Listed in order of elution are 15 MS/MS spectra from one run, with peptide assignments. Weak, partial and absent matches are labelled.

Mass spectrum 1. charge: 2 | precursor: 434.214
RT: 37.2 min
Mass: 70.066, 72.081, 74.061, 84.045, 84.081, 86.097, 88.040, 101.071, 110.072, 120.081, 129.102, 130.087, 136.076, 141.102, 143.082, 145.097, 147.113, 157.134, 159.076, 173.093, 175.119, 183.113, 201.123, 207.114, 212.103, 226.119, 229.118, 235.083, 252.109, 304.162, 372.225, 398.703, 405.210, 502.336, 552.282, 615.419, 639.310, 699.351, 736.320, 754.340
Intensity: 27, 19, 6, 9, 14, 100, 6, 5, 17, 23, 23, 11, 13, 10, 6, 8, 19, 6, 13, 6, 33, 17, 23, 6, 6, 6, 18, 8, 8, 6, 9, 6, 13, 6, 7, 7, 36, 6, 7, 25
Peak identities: y(1) +R = 175.119, y(2) +E = 304.162, y(3) +T = 405.210, y(4) +F = 552.282, y(5) +S = 639.310, y(6) +N[Deamidated] = 754.340, b(2) +LN[Deamidated] = 229.118, y(6)-H2O = 736.320, a(2) = 201.123, immonium T = 74.061, immonium E-H2O = 84.045, immonium L/I = 86.097, immonium F = 120.081
Ranked matches: {"LN[Deamidated]SFTER": 0.99}
Theoretical neutral mass: 866.4134 Da
Source protein: Cytochrome b-c1 complex subunit 1, mitochondrial (ucr-1, P98080)
Protein positions: 110-116
Residues whose order the peaks leave open: none

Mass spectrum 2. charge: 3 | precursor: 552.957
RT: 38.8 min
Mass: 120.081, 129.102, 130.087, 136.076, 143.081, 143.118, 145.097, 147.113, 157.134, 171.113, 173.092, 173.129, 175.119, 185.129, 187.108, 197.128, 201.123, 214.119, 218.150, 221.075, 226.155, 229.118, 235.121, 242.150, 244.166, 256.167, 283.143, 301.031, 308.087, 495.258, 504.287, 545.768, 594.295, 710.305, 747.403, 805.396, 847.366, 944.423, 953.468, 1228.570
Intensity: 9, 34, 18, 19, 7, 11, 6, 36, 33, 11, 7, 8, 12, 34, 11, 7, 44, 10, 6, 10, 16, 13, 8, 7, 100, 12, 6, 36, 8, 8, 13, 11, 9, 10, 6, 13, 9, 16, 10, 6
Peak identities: y(1) +K = 147.113, y(2) +P = 244.166, y(9) = 953.468, y(10)^2+ +H = 545.768, y(11)^2+ +P = 594.295, b(2) +IA = 185.129, b(3) +A = 256.167, y(1)-H2O = 129.102, y(1)-NH3 = 130.087, y(2)-H2O = 226.155, a(2) = 157.134, int(AA) = 143.081, int(AV-CO) = 143.118, int(AV) = 171.113, int(VN) = 214.119, int(PH) = 235.121, int(AAV) = 242.150
Ranked matches: {"IAAVNPHGEGIHTDPK at M+1": 0.90}
Theoretical neutral mass: 1654.8427 Da
Source protein: Mesocentin (dig-1, Q09165)
Protein positions: 1070-1085
Residues whose order the peaks leave open: I1-A2, V4-N5, G8-D14

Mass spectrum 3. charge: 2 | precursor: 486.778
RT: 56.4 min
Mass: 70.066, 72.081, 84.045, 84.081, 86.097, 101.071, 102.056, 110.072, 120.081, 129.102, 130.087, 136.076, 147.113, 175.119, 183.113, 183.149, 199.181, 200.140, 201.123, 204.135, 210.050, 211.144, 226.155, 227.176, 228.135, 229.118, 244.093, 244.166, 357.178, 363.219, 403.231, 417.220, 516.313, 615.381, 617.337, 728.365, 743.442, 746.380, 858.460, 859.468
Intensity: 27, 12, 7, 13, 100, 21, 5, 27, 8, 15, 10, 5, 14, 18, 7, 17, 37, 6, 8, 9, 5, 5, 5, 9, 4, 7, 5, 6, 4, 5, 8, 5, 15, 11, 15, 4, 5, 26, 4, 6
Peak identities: y(1) +R = 175.119, y(3) +VE = 403.231, y(4) +I = 516.313, y(5) +V = 615.381, y(6) +Q = 743.442, y(7) +D = 858.460, b(2) +LD = 229.118, b(3) +Q = 357.178, y(6)-H2O^2+ = 363.219, a(2) = 201.123, immonium V = 72.081, immonium E-H2O = 84.045, immonium L/I = 86.097, immonium Q = 101.071, immonium E = 102.056, y(7) 13C = 859.468
Ranked matches: {"LDQVIVER at M+1": 0.90}
Theoretical neutral mass: 970.5447 Da
Source protein: Myosin-11 (nmy-1, Q20641)
Protein positions: 881-888
Residues whose order the peaks leave open: V6-E7

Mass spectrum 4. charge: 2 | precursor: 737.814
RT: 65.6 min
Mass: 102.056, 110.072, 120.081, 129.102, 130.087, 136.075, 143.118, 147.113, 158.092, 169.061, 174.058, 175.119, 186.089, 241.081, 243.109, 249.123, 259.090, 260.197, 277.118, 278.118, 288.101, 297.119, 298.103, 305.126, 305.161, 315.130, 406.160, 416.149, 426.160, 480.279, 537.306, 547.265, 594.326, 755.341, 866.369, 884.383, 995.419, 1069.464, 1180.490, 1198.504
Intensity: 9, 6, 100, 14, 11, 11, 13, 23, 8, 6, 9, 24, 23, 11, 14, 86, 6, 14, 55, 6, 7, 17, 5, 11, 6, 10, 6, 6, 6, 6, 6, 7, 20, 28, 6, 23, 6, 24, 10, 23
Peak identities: none made
Ranked matches: unassigned

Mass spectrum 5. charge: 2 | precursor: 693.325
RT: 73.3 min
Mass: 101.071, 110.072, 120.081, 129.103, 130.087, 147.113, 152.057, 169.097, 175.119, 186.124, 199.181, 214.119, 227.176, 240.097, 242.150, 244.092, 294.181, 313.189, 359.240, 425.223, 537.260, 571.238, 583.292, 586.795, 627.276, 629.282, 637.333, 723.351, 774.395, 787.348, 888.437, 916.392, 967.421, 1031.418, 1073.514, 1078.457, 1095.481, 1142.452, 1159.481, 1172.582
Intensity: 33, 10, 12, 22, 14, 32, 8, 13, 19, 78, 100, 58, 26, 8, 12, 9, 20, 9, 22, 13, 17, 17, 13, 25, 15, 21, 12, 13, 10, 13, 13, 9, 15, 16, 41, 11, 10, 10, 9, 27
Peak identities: y(1) +K = 147.113, y(2) +F = 294.181, y(3) +M = 425.223, y(5) +SA = 583.292, y(7) +GM[Oxidation] = 787.348, y(8) +E = 916.392, y(9) +N[Deamidated] = 1031.418, y(10) +Q = 1159.481, b(2) +II = 227.176, y(1)-H2O = 129.103, y(1)-NH3 = 130.087, y(7)-CH4SO = 723.351, y(9)-CH4SO = 967.421, y(10)-CH4SO = 1095.481, y(10)-NH3 = 1142.452, y(10)-H2O^2+ = 571.238, a(2) = 199.181, immonium Q = 101.071, immonium F = 120.081
Ranked matches: {"IIQN[Deamidated]EGM[Oxidation]SAMFK": 0.99}
Theoretical neutral mass: 1384.6367 Da
Source protein: ADP/ATP translocase (ant-1.1, O45865)
Protein positions: 263-274
Residues whose order the peaks leave open: G6-M7, S8-A9

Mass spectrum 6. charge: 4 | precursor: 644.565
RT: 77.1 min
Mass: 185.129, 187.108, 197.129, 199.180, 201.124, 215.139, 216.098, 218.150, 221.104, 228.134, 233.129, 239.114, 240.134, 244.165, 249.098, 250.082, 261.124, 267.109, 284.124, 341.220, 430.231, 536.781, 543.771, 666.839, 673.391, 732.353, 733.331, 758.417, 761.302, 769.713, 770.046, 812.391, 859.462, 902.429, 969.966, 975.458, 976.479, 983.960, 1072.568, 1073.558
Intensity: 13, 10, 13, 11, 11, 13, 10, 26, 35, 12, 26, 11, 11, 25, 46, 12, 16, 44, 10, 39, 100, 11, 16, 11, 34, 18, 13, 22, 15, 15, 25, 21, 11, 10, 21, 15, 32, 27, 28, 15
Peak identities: y(2) +PK = 244.165, y(3) +P = 341.220, y(9) = 1072.568, y(9)^2+ = 536.781, y(11)^2+ +PY = 666.839, y(19)^3+ = 769.713, b(2) +EH = 267.109, b(16)^2+ = 969.966, b(2)-H2O = 249.098, a(2) = 239.114, int(PSRPMY) = 732.353, y(19)^3+ 13C = 770.046
Ranked matches: {"EHPDRDLTNYPYPSRPMYPPK at M+2": 0.90}
Theoretical neutral mass: 2572.2169 Da
Source protein: ATP synthase F(0) complex subunit B1, mitochondrial (asb-1, Q20053)
Protein positions: 84-104
Residues whose order the peaks leave open: E1-H2, P3-Y10, P11-Y12, P13-P16, M17-Y18, P20-K21

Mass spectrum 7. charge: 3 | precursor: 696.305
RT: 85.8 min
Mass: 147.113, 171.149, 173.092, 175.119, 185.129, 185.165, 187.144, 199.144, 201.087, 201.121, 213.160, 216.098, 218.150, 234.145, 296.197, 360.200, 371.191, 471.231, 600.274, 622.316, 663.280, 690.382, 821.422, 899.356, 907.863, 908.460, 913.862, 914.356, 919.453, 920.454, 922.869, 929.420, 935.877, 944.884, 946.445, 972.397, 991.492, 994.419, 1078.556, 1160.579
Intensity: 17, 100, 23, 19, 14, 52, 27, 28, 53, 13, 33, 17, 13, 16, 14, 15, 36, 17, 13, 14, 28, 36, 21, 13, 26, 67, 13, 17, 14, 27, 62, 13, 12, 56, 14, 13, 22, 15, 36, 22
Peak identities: none made
Ranked matches: no peptide assigned

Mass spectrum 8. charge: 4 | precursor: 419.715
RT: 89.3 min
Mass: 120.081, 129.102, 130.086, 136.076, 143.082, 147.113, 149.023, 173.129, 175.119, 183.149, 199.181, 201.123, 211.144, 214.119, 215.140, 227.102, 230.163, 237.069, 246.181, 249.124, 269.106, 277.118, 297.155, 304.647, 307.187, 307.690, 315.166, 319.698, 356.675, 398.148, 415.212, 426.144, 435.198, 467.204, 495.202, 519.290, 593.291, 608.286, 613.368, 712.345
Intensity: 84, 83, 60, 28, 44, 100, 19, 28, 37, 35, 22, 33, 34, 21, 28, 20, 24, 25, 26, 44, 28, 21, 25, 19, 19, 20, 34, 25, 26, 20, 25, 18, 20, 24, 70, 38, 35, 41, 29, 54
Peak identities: y(1) +K = 147.113, y(3) +HM = 415.212, y(6) +PAE = 712.345, y(6)^2+ = 356.675, b(2) +LP = 211.144, b(5) +EMH = 608.286, b(5)^2+ = 304.647, y(1)-H2O = 129.102, y(1)-NH3 = 130.086, a(2) = 183.149, int(EMH) = 398.148, int(PAEH) = 435.198, int(PEMH) = 495.202
Ranked matches: {"LPEMHIIEPAEHMK at M+1": 0.75}

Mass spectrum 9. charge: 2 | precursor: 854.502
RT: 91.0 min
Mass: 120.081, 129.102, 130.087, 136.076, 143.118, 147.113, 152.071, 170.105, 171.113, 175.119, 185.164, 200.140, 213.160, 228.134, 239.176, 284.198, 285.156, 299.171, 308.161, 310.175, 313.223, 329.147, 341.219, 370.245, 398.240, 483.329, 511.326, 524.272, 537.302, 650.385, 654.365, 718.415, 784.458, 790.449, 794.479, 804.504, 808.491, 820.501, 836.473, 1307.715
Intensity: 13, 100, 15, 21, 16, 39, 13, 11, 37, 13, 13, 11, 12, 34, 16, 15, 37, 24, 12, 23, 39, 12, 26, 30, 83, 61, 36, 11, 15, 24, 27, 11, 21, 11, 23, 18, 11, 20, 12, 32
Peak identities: y(1) +K = 147.113, y(8) = 784.458, y(13) = 1307.715, y(13)^2+ = 654.365, y(14)^2+ +K = 718.415, b(8) = 808.491, y(1)-H2O = 129.102, y(1)-NH3 = 130.087, y(2)-H2O = 200.140, y(3)-H2O = 313.223
Ranked matches: {"SAIKPPITDPTPSALAK at M+1": 0.70, "NVALSGVLEVVRAGPAR": 0.05}

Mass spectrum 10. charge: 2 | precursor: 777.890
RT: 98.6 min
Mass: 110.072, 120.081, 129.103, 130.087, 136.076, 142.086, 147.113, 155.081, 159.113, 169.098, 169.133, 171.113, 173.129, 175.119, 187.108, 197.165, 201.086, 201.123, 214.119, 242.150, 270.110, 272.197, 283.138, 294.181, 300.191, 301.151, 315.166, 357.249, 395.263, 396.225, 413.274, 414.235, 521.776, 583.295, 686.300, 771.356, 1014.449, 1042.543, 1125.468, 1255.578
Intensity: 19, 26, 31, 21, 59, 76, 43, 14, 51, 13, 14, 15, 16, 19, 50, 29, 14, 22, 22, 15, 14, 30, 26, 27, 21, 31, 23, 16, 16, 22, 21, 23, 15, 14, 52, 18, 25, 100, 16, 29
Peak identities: y(1) +K = 147.113, y(2) +F = 294.181, y(5) +SAM = 583.295, y(7) +GM = 771.356, y(9) +NE = 1014.449, y(11) +IQ = 1255.578, b(2) +K[Carboxymethyl]I = 300.191, b(3) +I = 413.274, y(1)-H2O = 129.103, y(1)-NH3 = 130.087, y(10)-NH3 = 1125.468, b(3)-H2O = 395.263, a(1) = 159.113, a(2) = 272.197, immonium F = 120.081
Ranked matches: {"K[Carboxymethyl]IIQNEGMSAMFK": 0.75}

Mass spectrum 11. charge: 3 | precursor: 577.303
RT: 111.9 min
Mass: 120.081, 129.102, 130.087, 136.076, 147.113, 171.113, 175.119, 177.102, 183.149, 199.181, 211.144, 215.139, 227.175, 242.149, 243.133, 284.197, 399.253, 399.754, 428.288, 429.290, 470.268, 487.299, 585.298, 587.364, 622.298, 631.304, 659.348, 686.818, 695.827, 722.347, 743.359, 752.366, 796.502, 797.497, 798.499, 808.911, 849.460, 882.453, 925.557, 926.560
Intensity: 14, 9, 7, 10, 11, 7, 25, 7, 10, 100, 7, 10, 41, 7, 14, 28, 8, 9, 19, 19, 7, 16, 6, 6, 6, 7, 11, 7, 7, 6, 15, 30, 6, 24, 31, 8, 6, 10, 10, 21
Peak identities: y(1) +R = 175.119, y(4) +NVV = 487.299, y(6) +GD = 659.348, y(12)^2+ = 695.827, y(13)^2+ +L = 752.366, y(14)^2+ +I = 808.911, b(2) +LI = 227.175, b(11)^2+ = 622.298, y(4)-NH3 = 470.268, y(5)-NH3 = 585.298, y(12)-H2O^2+ = 686.818, y(13)-H2O^2+ = 743.359, a(2) = 199.181, int(LG) = 171.113
Ranked matches: {"LILEVSQHLGDNVVR + a calcium ion in place of two protons (+37.947 Da) (site open)": 0.40}

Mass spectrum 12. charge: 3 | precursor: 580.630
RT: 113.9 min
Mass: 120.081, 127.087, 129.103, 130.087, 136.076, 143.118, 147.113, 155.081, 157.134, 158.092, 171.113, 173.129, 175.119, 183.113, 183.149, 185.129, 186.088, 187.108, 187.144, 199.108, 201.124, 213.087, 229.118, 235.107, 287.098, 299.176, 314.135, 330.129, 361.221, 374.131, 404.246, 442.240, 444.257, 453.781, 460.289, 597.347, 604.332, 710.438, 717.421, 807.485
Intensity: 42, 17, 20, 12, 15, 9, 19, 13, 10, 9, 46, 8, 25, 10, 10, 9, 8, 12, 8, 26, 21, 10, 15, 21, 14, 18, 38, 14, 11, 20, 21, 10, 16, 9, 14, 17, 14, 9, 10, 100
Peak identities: y(1) +R = 175.119, y(3) +SV = 361.221, y(4) +V = 460.289, y(5) +H = 597.347, y(5)^2+ = 299.176, y(6) +L = 710.438, y(7) +P = 807.485, y(7)^2+ = 404.246, y(8)^2+ +V = 453.781, b(2) +[Delta:H(2)C(2)]-TA = 199.108, b(3) +D = 314.135, y(1)-NH3 = 158.092, a(2) = 171.113, int(VS) = 187.108, int(FS) = 235.107, int(GND) = 287.098, int(SGND) = 374.131, immonium F = 120.081
Ranked matches: {"[Delta:H(2)C(2)]-TADFSGNDVPLHVSVR": 0.90}
Theoretical neutral mass: 1738.8638 Da
Residues whose order the peaks leave open: T1-A2, F4-D8, S14-V15

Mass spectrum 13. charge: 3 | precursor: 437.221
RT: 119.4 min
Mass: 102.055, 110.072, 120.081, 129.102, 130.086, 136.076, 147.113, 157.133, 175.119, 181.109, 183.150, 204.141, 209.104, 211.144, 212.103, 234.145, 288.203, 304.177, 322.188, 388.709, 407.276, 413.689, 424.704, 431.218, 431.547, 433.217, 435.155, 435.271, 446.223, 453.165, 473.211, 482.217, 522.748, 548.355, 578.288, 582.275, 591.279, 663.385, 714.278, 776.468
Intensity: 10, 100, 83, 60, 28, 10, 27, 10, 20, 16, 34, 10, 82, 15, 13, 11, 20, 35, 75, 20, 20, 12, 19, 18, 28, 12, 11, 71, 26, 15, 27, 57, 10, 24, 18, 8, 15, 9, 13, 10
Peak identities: y(1) +K = 147.113, y(2) +S = 234.145, b(2) +HA = 209.104, b(3) +L = 322.188, b(4) +I = 435.271, b(5) +I = 548.355, b(7)^2+ +FD[Cation:Ca] = 424.704, b(8)^2+ +D = 482.217, b(10)^2+ +LS = 582.275, y(1)-H2O = 129.102, y(1)-NH3 = 130.086, y(10)-NH3^2+ = 578.288, b(3)-H2O = 304.177, b(8)-H2O^2+ = 473.211, a(2) = 181.109, a(4) = 407.276, p-H2O^3+ = 431.218, p-NH3^3+ = 431.547, immonium H = 110.072, immonium F = 120.081
Ranked matches: {"HALIIFDDLSK + a calcium ion in place of two protons (+37.947 Da) (site open)": 0.90}

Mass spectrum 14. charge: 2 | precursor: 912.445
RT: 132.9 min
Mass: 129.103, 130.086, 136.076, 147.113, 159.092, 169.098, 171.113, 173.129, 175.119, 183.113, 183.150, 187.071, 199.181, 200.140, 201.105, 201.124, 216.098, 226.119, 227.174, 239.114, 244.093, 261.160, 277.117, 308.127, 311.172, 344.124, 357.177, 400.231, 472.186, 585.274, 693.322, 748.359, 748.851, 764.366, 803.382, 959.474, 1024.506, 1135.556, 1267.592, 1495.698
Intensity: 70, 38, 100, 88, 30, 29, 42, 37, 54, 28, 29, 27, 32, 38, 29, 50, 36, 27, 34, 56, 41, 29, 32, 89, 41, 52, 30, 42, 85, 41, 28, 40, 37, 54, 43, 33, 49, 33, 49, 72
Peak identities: y(1) +K = 147.113, y(6) = 693.322, y(7) +A = 764.366, y(9) +IF = 1024.506, y(11) +DQ = 1267.592, y(13) +PM = 1495.698, y(13)^2+ = 748.359, b(2) +IS = 201.124, y(1)-H2O = 129.103, y(1)-NH3 = 130.086, y(10)-NH3 = 1135.556, y(14)-H2O^2+ = 803.382, b(2)-H2O = 183.113, b(3)-H2O = 311.172, a(2) = 173.129, int(DQI) = 357.177, int(QPMD) = 472.186, int(PMDQI) = 585.274
Ranked matches: {"ISQPMDQIFAN[Deamidated]SAIC[Carbamidomethyl]K": 0.75}

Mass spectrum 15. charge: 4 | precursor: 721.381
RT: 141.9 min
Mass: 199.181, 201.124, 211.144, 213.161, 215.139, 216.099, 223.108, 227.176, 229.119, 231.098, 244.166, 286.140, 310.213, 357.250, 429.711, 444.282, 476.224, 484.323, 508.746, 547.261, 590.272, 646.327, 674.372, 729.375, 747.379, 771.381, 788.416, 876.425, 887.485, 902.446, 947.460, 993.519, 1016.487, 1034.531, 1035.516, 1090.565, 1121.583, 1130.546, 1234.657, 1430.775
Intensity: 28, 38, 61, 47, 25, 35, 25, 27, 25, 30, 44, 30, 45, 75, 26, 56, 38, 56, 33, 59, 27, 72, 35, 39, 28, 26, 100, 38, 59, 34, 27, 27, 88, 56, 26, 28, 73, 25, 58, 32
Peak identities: y(3) +PLK = 357.250, y(4) +S = 444.282, y(6) +TE = 674.372, y(7) +N = 788.416, y(8) +V = 887.485, y(10) +SF = 1121.583, y(11) +I = 1234.657, y(13) +PV = 1430.775, b(4) = 476.224, b(5) +A = 547.261, b(6) +V = 646.327, b(7) +T = 747.379, b(8) +E = 876.425, b(9) +A = 947.460, y(7)-NH3 = 771.381, b(7)-H2O = 729.375, b(8)-H2O^2+ = 429.711, b(10)-H2O = 1016.487, b(10)-H2O^2+ = 508.746, b(11)-H2O^2+ = 590.272, int(VT) = 201.124, int(PL) = 211.144, int(VI) = 213.161, int(NT) = 216.099, int(TE) = 231.098, int(PVI) = 310.213
Ranked matches: {"ID[Dehydrated]HQAVTEASYVGVPVISFVNTESPLK": 0.80}

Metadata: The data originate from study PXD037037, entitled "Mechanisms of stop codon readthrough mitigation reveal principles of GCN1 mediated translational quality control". The study's record names Caenorhabditis elegans and Homo sapiens. Digest: trypsin. Note that the data were acquired on Q Exactive HF with HCD fragmentation.